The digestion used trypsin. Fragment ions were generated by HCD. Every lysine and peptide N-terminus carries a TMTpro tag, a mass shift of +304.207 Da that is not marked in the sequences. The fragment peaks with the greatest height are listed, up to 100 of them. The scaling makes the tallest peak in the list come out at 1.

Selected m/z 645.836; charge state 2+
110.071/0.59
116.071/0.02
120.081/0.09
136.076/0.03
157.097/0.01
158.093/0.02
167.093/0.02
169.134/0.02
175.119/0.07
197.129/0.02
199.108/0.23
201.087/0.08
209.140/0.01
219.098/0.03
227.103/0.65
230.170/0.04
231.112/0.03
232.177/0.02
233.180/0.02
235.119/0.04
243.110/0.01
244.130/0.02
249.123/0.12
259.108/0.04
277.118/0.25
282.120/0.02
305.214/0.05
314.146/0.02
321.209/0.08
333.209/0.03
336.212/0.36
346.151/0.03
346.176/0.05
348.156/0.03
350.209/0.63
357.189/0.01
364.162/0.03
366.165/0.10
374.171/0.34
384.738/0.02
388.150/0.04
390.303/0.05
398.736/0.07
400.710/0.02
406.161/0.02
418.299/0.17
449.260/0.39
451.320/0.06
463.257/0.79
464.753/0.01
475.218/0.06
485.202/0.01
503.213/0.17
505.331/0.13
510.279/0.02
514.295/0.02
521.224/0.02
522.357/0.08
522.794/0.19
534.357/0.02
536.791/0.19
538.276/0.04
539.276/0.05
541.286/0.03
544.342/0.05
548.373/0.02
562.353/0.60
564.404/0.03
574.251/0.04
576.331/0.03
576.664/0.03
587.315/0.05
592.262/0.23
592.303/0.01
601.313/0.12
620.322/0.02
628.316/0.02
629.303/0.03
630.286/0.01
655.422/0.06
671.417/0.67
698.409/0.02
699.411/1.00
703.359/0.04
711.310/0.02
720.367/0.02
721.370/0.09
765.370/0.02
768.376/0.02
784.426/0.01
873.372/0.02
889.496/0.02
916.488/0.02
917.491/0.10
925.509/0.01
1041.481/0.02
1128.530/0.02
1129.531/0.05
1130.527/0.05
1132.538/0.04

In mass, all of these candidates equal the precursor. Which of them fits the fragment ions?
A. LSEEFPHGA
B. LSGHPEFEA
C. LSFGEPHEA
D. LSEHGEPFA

B - LSGHPEFEA.

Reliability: 0.99
What each peak is: 110.071 -> Imm-H, 120.081 -> Imm-F, 199.108 -> int(PE-CO), 201.087 -> y2-H2O, 219.098 -> y2, 227.103 -> int(PE), 235.119 -> int(HP), 249.123 -> int(EF-CO), 259.108 -> int(EF-H2O), 277.118 -> int(EF), 282.120 -> int(SGH), 305.214 -> intact tag, 346.151 -> int(HPE-H2O), 348.156 -> y3-H2O, 350.209 -> b4²⁺, 364.162 -> int(HPE), 366.165 -> y3, 374.171 -> int(PEF), 388.150 -> int(EFE-H2O), 390.303 -> a1, 398.736 -> b5²⁺, 406.161 -> int(EFE), 418.299 -> b1, 463.257 -> b6²⁺, 503.213 -> int(PEFE), 505.331 -> b2, 534.357 -> a3, 536.791 -> b7²⁺, 544.342 -> b3-H2O, 562.353 -> b3, 574.251 -> y5-H2O, 592.262 -> y5, 592.303 -> b8-H2O²⁺, 601.313 -> b8²⁺, 671.417 -> a4, 699.411 -> b4, 711.310 -> y6-H2O, 873.372 -> y8, 925.509 -> b6